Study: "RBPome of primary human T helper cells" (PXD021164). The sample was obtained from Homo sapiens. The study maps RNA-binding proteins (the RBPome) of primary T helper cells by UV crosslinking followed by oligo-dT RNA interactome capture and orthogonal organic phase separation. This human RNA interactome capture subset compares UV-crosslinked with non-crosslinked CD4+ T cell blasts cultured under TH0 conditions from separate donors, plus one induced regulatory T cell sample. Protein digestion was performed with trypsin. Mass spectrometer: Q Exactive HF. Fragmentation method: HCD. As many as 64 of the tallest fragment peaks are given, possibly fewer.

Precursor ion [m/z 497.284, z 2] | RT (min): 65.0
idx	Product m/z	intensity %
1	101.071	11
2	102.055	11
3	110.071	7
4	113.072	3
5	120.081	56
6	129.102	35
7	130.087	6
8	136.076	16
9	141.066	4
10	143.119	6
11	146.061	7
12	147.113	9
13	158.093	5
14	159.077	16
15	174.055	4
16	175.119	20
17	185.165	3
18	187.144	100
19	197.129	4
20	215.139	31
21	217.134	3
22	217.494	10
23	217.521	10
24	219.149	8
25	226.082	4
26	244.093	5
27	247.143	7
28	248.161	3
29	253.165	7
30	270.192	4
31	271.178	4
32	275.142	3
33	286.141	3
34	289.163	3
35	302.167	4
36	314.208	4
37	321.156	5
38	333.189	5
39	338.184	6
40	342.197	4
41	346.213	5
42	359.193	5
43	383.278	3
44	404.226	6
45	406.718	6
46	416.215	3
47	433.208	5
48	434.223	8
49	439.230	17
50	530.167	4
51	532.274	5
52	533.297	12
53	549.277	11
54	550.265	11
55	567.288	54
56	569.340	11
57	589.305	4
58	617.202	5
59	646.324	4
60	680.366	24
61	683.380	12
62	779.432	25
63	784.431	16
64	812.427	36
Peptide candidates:
#1 TIVFVE[Carbamidomethyl]TK, 0.45
#2 TLVFVE[Carbamidomethyl]TK, 0.45
The sequence fits with Ile and with Leu.
Measured neutral mass: 992.553 Da
Explained peaks under the best match: 187.14: a2+ | 120.08: imm. F | 129.10: y1-H2O+ | 215.14: b2+ | 779.43: y6+ | 680.37: y5+ | 533.30: y4+ | 147.11: y1+ | 434.22: y3+ | 130.09: y1-NH3+ | 346.21: int. VFV | 532.27: int. VFVE[Carbamidomethyl] | 433.21: int. FVE[Carbamidomethyl] | 197.13: b2-H2O+ | 314.21: b3+ | 416.22: y3-H2O+ | 248.16: y2+